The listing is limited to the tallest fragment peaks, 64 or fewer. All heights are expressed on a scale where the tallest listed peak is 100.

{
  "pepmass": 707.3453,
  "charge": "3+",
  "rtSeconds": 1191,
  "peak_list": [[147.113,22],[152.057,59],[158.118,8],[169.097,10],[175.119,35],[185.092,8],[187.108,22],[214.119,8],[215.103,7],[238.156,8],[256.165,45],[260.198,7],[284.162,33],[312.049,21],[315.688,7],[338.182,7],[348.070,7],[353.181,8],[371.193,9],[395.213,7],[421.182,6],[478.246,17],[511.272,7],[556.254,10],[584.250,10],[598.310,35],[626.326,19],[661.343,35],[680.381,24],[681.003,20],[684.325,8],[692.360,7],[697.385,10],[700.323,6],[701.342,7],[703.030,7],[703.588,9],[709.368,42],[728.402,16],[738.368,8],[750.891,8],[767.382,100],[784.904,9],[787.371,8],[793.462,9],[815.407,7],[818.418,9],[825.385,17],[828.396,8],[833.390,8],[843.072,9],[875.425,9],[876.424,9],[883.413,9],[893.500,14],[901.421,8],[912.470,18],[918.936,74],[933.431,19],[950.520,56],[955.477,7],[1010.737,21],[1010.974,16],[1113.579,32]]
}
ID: [+27.9949]-VGVSTDPDAHYGPVVSAQHR - medium, 70%
Measured neutral mass: 2119.014 Da
Assigned peaks:
* 169.10 = internal-VS-18
* 175.12 = y1
* 185.09 = b2
* 187.11 = internal-VS
* 256.17 = a3
* 284.16 = b3
* 353.18 = b4-18
* 371.19 = b4
* 421.18 = internal-PDAH
* 511.27 = y4
* 584.25 = internal-PDAHY
* 598.31 = y5
* 661.34 = y12(2+)
* 684.33 = b7
* 697.39 = y6
* 701.34 = precursor-18(3+)
* 767.38 = y14(2+)
* 875.43 = y16(2+)
* 893.50 = y8
* 918.94 = y17(2+)
* 950.52 = y9
* 1113.58 = y10

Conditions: Organism of origin: Caulobacter vibrioides NA1000. Conditions of this sample: strain: NA1000; material: cells; genotype: wild type; time: exponential phase; medium: PYE; extract: SCX fraction, IMAC phosphopeptide enrichment. Protein digestion was performed with trypsin. Precursors were fragmented using HCD; instrument: Q Exactive.